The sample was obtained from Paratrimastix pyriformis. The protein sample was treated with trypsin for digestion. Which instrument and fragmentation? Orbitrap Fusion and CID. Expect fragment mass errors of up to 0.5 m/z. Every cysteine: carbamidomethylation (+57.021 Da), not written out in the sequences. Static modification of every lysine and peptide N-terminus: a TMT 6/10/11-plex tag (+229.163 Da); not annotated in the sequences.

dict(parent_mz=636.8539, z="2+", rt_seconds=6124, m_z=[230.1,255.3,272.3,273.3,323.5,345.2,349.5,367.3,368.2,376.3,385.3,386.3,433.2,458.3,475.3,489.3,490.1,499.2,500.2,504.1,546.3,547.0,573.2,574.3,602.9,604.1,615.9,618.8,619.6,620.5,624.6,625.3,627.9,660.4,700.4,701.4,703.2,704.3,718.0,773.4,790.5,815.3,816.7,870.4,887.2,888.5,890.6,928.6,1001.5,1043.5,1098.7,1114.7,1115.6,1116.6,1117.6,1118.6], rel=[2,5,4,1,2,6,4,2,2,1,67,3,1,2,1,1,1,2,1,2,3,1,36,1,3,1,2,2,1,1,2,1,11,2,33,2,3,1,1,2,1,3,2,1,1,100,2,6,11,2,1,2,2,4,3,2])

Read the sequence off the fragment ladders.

With a charge of 2+, the precursor at m/z 636.8539 amounts to 1271.693 Da as a neutral molecule.

y series, read from the C-terminus, beginning at water plus a proton (19.018):
y2 272.3: +253.3 = a gap that fits P + R (order open)
y3 385.3: +113.0 = L/I
y? 700.4: +315.1 = a gap that fits E + W (order open)
y? 815.3: +114.9 = D
y? 928.6: +113.3 = L/I
MH+ minus the last y ion: 344.1 = D with the terminal +229.16

From the N-terminus, the b series, with one proton (1.007) as its origin:
b1 345.2: +344.2 = D with the terminal +229.16
b2 458.3: +113.1 = L/I
b3 573.2: +114.9 = D
b4 660.4: +87.2 = S
b5 773.4: +113.0 = L/I
b6 888.5: +115.1 = D
b7 1001.5: +113.0 = L/I
From the last b ion up to MH+ less water: 253.2 = a gap that fits P + R (order open)

Together the steps give DLDSLDL[gap 253.3], with each open stretch written as its mass. Mass does not tell L from I, so L stands for either.

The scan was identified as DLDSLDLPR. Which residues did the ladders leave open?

PR accounts for the 253.3 gap (calc. 253.154).
Peptide mass: 1271.692 Da (calculated).

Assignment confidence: high
What each peak is: 255.3 y2-NH3 | 272.3 y2 | 345.2 b1 | 385.3 y3 | 386.3 y3+i | 458.3 b2 | 573.2 b3 | 574.3 b3+i | 627.9 prec-H2O^2 | 660.4 b4 | 700.4 y6 | 701.4 y6+i | 773.4 b5 | 815.3 y7 | 888.5 b6 | 928.6 y8 | 1001.5 b7